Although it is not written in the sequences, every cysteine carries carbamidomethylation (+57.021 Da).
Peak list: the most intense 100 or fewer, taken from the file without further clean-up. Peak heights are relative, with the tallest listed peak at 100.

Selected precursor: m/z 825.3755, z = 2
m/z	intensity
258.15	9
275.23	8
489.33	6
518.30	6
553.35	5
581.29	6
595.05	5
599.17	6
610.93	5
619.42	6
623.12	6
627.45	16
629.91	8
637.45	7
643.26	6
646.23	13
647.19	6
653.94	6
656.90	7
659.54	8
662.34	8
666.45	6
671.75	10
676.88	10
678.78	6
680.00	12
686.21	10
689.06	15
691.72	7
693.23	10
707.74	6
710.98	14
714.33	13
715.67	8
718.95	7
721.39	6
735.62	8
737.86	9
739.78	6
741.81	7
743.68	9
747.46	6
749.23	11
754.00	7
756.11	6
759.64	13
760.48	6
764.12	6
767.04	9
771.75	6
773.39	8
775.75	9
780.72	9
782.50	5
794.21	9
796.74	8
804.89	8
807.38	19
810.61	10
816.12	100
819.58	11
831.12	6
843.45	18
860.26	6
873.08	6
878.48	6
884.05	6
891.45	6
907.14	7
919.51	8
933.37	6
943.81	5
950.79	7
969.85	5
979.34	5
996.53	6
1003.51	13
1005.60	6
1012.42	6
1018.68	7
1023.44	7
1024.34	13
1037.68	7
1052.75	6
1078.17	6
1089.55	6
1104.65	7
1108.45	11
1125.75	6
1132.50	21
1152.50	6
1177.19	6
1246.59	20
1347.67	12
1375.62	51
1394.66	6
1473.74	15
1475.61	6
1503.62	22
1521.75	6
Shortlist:
1. VRELESECENEQK - 99%
Mods: only the fixed ones
Chemical formula: C65H108N20O28S
Bond coverage: 10 of 12
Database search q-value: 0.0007
Residues the ladder does not order: V1-R2, E3-L4
Marked peaks:
816.12 precursor-H2O++
1375.62 b11
1503.62 b12
1132.50 b9
1246.59 b10
807.38 y6
843.45 b7
627.45 b5
1003.51 b8
714.33 b6
1347.67 a11
767.04 y12-H2O++
258.15 y2-NH3
275.23 y2
1023.44 y8
1394.66 y11
1152.50 y9
518.30 y4

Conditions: The sample was prepared from Pogona vitticeps. The peptides result from digestion with trypsin. The data come from Orbitrap Fusion Lumos. Fragment tolerance: 0.5 m/z.